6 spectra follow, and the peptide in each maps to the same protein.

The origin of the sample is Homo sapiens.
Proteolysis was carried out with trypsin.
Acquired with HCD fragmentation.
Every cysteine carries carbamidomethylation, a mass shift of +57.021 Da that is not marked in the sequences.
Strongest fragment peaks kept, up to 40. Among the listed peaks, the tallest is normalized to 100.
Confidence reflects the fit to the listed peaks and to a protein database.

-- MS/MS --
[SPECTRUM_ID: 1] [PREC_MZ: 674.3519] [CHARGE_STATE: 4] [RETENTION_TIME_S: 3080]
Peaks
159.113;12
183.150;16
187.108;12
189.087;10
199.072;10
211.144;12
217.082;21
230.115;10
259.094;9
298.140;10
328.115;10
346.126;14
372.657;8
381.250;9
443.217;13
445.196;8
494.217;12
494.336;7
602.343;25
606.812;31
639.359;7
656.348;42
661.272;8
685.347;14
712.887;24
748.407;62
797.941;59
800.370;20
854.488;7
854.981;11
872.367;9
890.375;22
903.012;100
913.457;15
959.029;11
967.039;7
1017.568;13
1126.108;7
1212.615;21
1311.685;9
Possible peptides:
1. VSEESETQPLVALVGNKIDLEHMR (confidence 99%)
Annotation:
- a2, 159.11
- int. PL-CO, 183.15
- b2, 187.11
- int. SE-CO, 189.09
- int. SE-H2O, 199.07
- int. PL, 211.14
- int. SE, 217.08
- int. TQ, 230.12
- int. EE, 259.09
- b3-H2O, 298.14
- int. SEE-H2O, 328.12
- int. SEE, 346.13
- int. PLVA, 381.25
- y3, 443.22
- b4, 445.20
- int. PLVAL, 494.34
- y16(3+), 602.34
- y10(2+), 606.81
- y11(2+), 656.35
- b6, 661.27
- y5, 685.35
- y12(2+), 712.89
- y13(2+), 748.41
- y14(2+), 797.94
- y6, 800.37
- y15(2+), 854.49
- b8-H2O, 872.37
- b8, 890.38
- y16(2+), 903.01
- y7, 913.46
- y17(2+), 967.04
- y18(2+), 1017.57
- y10, 1212.62
- y11, 1311.69

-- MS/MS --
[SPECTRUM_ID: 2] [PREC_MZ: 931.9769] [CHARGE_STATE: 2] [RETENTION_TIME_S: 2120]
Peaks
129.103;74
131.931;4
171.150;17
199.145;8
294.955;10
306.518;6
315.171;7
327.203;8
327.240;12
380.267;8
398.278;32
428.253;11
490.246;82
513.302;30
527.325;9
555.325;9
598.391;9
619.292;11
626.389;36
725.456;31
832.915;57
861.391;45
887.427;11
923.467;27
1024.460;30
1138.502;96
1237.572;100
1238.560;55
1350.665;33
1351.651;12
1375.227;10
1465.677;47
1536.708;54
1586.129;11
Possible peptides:
1. VVKADIVNYNQEPMSR (confidence 99%)
Annotation:
- a2, 171.15
- b2, 199.15
- int. IVN, 327.20
- b3, 327.24
- b4-H2O, 380.27
- b4, 398.28
- int. KADI, 428.25
- y4, 490.25
- b5, 513.30
- a6, 598.39
- y5, 619.29
- b6, 626.39
- b7, 725.46
- y14(2+), 832.92
- y7, 861.39
- p-NH3(2+), 923.47
- y8, 1024.46
- y9, 1138.50
- y10, 1237.57
- y11, 1350.67
- y12, 1465.68
- y13, 1536.71

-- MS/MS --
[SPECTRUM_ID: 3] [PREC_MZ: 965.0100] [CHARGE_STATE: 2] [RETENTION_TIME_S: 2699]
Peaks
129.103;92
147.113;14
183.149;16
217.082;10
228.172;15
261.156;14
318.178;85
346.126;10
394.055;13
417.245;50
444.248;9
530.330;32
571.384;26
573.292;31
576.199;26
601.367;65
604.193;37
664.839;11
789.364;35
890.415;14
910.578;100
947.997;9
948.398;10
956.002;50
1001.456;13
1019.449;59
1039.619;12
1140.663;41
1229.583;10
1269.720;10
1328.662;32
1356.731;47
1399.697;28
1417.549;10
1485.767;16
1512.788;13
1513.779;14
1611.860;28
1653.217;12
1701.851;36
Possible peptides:
1. KVSEESETQ(+0.98)PLVALVGNK (confidence 99%)
Annotation:
- y1-H2O, 129.10
- y1, 147.11
- int. SE, 217.08
- b2, 228.17
- y2, 261.16
- y3, 318.18
- int. SEE, 346.13
- y4, 417.25
- b4, 444.25
- y5, 530.33
- b5, 573.29
- y6, 601.37
- b12(2+), 664.84
- b7, 789.36
- b8, 890.42
- y9, 910.58
- p-H2O(2+), 956.00
- b9-H2O, 1001.46
- b9, 1019.45
- y10, 1039.62
- y11, 1140.66
- b11, 1229.58
- y12, 1269.72
- b12, 1328.66
- y13, 1356.73
- b13, 1399.70
- y14, 1485.77
- b14, 1512.79
- b14 M+1, 1513.78
- b15, 1611.86
- y16, 1701.85

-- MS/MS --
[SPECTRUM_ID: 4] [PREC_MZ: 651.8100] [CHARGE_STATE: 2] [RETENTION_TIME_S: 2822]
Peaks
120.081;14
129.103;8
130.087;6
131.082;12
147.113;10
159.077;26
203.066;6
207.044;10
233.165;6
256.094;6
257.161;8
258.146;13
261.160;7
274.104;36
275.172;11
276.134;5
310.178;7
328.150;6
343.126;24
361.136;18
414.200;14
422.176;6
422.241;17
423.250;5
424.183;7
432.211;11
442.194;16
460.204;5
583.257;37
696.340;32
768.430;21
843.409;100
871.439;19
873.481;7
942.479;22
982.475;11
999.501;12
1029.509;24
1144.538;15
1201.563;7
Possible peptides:
1. TGDSVFLCFQ(+0.98)K (confidence 99%)
Annotation:
- F immonium, 120.08
- y1-H2O, 129.10
- y1-NH3, 130.09
- a2, 131.08
- y1, 147.11
- b2, 159.08
- int. DS, 203.07
- int. FL-CO, 233.17
- b3-H2O, 256.09
- y2-H2O, 258.15
- int. FL, 261.16
- b3, 274.10
- b4-H2O, 343.13
- b4, 361.14
- a5, 432.21
- b5-H2O, 442.19
- b5, 460.20
- y4, 583.26
- y5, 696.34
- y6, 843.41
- y7, 942.48
- y8, 1029.51
- y9, 1144.54
- y10, 1201.56

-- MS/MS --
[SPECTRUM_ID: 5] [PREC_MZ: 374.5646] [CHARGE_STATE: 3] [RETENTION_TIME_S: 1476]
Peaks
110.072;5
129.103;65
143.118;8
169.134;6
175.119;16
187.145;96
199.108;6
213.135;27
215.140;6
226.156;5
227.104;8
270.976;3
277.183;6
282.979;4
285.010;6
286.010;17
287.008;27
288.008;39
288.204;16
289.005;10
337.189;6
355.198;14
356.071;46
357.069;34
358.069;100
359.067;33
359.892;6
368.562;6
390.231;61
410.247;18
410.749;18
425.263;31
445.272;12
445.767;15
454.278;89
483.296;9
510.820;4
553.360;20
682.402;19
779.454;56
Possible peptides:
1. TIKPEKHLR (confidence 99%)
Annotation:
- H immonium, 110.07
- y1, 175.12
- a2, 187.15
- int. PE-CO, 199.11
- y3(2+), 213.14
- b2, 215.14
- int. KP, 226.16
- int. PE, 227.10
- y4(2+), 277.18
- y2, 288.20
- int. KPE-H2O, 337.19
- int. KPE, 355.20
- p-H2O(3+), 368.56
- y6(2+), 390.23
- y3, 425.26
- y7-H2O(2+), 445.27
- y7-NH3(2+), 445.77
- y7(2+), 454.28
- int. KPEK, 483.30
- y8(2+), 510.82
- y4, 553.36
- y5, 682.40
- y6, 779.45

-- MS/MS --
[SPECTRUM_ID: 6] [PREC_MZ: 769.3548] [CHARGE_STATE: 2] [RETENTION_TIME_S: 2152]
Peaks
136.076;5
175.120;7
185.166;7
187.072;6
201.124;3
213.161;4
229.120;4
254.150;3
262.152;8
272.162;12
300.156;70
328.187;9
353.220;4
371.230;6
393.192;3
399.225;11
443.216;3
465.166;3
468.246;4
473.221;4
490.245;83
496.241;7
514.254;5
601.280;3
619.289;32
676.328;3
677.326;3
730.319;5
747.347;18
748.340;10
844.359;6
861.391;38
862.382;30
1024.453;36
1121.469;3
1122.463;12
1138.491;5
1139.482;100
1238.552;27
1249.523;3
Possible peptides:
1. ADIVN(+0.98)YNQEPMSR (confidence 99%)
Annotation:
- Y immonium, 136.08
- y1, 175.12
- int. IV-CO, 185.17
- b2, 187.07
- int. DI-CO, 201.12
- int. IV, 213.16
- int. DI, 229.12
- y2, 262.15
- a3, 272.16
- b3, 300.16
- int. DIV, 328.19
- a4, 371.23
- y3, 393.19
- b4, 399.23
- int. DIVN(+0.98), 443.22
- y4-NH3, 473.22
- y4, 490.25
- b5-H2O, 496.24
- b5, 514.25
- y5-H2O, 601.28
- y5, 619.29
- y11(2+), 676.33
- y6-NH3, 730.32
- y6, 747.35
- y7-NH3, 844.36
- y7, 861.39
- y8, 1024.45
- y9-H2O, 1121.47
- y9-NH3, 1122.46
- y9, 1139.48
- y10, 1238.55

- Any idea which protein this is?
  Ras-related protein Rab-28 (RAB28, P51157).

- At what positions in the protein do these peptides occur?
  KVSEESETQPLVALVGNK (113-130), VSEESETQPLVALVGNKIDLEHMR (114-137), TIKPEKHLR (138-146), TGDSVFLCFQK (162-172), VVKADIVNYNQEPMSR (193-208), ADIVNYNQEPMSR (196-208).

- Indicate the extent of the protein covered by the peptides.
  That is 61 of 221 residues, so 28%.